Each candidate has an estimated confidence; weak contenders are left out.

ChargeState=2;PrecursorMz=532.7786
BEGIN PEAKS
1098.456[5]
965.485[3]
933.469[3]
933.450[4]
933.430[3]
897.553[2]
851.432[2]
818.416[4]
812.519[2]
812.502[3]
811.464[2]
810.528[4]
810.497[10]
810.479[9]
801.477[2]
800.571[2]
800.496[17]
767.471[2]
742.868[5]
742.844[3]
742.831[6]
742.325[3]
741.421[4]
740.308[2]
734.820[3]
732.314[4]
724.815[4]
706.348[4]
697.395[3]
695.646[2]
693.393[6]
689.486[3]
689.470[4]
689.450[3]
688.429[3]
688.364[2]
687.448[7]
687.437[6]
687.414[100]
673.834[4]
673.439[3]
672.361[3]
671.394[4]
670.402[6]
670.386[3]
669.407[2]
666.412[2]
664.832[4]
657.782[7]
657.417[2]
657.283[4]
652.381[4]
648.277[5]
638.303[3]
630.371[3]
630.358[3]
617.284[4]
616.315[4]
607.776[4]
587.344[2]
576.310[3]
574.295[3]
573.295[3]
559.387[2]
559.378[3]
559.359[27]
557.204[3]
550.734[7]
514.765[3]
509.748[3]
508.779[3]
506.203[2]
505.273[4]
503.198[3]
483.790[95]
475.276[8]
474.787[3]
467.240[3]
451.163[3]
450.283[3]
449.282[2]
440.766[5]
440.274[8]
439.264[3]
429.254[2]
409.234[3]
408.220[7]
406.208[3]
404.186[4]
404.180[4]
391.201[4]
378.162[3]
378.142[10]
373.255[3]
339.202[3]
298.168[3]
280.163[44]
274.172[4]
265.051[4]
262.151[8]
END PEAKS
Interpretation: S(ph)PLQSVVVR (near certain)
Mods: phosphorylation on S1
Molecular formula: C43H78N13O16P
Calculated monoisotopic mass: 1063.5427 Da
Explained intensity: 53%
Source protein: Thyroid hormone receptor-associated protein 3 (THRAP3, Q9Y2W1)
Protein positions: 253-261
Taxon: Homo sapiens
Neutral mass: 1063.543 Da
What each peak is:
b3-98: 280.163
PLQ internal: 339.202
y3: 373.255
b3: 378.142
b4-98: 408.220
y8-18^2: 440.274
y8-17^2: 440.766
y8^2: 449.282
p-98^2: 483.790
b4: 506.203
y5: 559.359
y6-18: 669.407
y6-17: 670.386
y6: 687.414
b7-98: 693.393
y7: 800.496
y8: 897.553

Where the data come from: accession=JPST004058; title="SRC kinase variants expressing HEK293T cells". The analysed material came from Homo sapiens. Recorded for this sample: strain: HEK293T; material: cell lysate; extract: TiO2 phosphopeptide enrichment. Cleavage enzyme: trypsin.